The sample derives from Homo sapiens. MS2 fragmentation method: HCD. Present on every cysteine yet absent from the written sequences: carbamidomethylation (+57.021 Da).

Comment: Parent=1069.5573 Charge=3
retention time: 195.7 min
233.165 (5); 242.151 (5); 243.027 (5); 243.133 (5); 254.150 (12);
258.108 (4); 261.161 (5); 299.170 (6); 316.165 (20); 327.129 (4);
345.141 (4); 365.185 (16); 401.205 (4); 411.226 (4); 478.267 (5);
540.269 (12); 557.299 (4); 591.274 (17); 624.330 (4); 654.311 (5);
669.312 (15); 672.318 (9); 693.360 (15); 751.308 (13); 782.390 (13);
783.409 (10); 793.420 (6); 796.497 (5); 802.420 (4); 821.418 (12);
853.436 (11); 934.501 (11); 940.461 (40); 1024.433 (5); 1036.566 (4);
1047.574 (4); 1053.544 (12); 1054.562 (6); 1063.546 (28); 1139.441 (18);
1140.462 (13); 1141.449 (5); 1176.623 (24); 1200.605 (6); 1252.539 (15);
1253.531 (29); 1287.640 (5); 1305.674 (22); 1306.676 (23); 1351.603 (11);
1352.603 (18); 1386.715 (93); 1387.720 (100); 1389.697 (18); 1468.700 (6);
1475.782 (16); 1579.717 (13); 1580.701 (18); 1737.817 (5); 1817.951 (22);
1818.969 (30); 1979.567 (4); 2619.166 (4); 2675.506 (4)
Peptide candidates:
1. [Acetyl]-M[Oxidation]SRSEVTDLRRTLQGLEIELQSQLSMK - 0.90
Mods: acetylation on the N-terminus and oxidation on M1; Formula: C133H232N40O47S2; Mass error: +2.0 ppm; Matched intensity: 41%; Cleavages seen: 12 of 26; Organism: Homo sapiens
Ions assigned:
- 365.185: y3
- 478.267: y4
- 693.360: y6
- 821.418: y7
- 934.501: y8
- 1063.546: y9
- 1176.623: y10
- 1305.674: y11
- 1475.782: y13
- 1817.951: y16
- 1387.720: y24^2
- 1389.697: b11
- 802.420: b13^2
- 1287.640: y11-18
- 793.420: b13-18^2
- 299.170: int. LQG
- 1306.676: y11 iso1
- 1818.969: y16 iso1